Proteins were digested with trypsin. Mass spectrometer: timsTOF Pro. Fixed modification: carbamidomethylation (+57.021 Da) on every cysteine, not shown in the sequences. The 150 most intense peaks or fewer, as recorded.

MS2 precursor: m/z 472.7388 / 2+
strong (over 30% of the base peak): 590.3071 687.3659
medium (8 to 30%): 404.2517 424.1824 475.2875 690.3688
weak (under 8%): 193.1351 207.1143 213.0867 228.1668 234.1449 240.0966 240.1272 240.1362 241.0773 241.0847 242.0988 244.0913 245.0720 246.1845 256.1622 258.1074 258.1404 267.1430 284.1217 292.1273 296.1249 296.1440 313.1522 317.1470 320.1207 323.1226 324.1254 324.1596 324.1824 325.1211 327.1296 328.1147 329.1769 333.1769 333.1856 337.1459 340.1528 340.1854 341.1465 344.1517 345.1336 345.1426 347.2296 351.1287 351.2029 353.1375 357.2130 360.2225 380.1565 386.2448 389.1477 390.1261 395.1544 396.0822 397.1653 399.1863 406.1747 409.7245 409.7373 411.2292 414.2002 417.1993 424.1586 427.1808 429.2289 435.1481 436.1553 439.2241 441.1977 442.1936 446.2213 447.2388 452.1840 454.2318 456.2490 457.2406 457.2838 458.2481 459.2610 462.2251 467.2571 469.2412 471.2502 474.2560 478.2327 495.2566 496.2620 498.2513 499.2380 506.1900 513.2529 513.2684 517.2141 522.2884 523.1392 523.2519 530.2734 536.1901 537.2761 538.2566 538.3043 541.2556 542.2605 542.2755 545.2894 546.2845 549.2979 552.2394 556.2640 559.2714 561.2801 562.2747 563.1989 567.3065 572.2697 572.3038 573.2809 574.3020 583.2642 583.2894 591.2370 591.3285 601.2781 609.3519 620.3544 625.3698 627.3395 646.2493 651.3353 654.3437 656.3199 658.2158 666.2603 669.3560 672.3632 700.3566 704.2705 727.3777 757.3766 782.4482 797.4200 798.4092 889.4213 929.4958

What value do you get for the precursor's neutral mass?
The neutral mass is 943.463 Da, from (m/z − 1.00728) × 2.

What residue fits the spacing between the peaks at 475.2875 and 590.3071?
Here the gap is 115.0196, a match for aspartate (D) with its residue mass of 115.0269.

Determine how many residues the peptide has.
The peptide has 9 residues.

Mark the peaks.
246.1845 (y2) | 347.2296 (y3) | 404.2517 (y4) | 475.2875 (y5) | 590.3071 (y6) | 687.3659 (y7) | 258.1074 (b2) | 386.2448 (y4-H2O) | 457.2838 (y5-H2O) | 572.3038 (y6-H2O) | 573.2809 (y6-NH3) | 669.3560 (y7-H2O) | 797.4200 (y8-H2O) | 798.4092 (y8-NH3) | 240.0966 (b2-H2O) | 241.0847 (b2-NH3) | 337.1459 (b3-H2O) | 452.1840 (b4-H2O) | 213.0867 (internal PD) | 244.0913 (internal DAG) | 284.1217 (internal PDA) | 341.1465 (internal QPD) | 345.1426 (internal DAGT) | 442.1936 (internal PDAGT)

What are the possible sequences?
{"EQPDAGTVK": "confident, 99%"}

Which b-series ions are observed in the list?
b2.